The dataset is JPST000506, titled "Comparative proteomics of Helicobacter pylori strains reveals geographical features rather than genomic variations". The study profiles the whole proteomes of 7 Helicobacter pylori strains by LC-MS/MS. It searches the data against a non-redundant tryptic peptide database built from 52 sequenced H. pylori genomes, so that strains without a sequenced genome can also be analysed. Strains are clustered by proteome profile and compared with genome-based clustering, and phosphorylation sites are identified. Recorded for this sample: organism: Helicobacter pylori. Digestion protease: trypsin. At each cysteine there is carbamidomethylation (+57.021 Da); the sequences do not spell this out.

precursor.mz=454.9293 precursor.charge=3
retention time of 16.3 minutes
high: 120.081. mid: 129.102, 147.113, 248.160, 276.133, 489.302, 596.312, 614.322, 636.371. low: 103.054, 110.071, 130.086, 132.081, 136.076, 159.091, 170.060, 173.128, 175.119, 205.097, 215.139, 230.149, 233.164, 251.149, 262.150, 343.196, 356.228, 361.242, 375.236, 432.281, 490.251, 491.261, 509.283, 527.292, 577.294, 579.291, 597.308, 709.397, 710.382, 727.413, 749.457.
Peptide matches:
1. KVGANGSLFGAITK 99%
Chemical formula: C61H103N17O18
Mass error: -0.5 ppm
From protein: Large ribosomal subunit protein bL9 (rplI, P56035)
Protein's organism: Helicobacter pylori
Observed mass: 1361.766 Da
Order not shown by the fragments: K1-A4, N5-G6
Matched peaks:
- 147.113: y1
- 248.160: y2
- 361.242: y3
- 432.281: y4
- 489.302: y5
- 636.371: y6
- 749.457: y7
- 375.236: y7(2+)
- 356.228: b4
- 527.292: b6
- 614.322: b7
- 727.413: b8
- 129.102: y1-H2O
- 130.086: y1-NH3
- 230.149: y2-H2O
- 509.283: b6-H2O
- 596.312: b7-H2O
- 709.397: b8-H2O
- 710.382: b8-NH3
- 205.097: int. FG
- 215.139: int. IT
- 276.133: int. FGA
- 343.196: int. GAIT
- 120.081: immonium F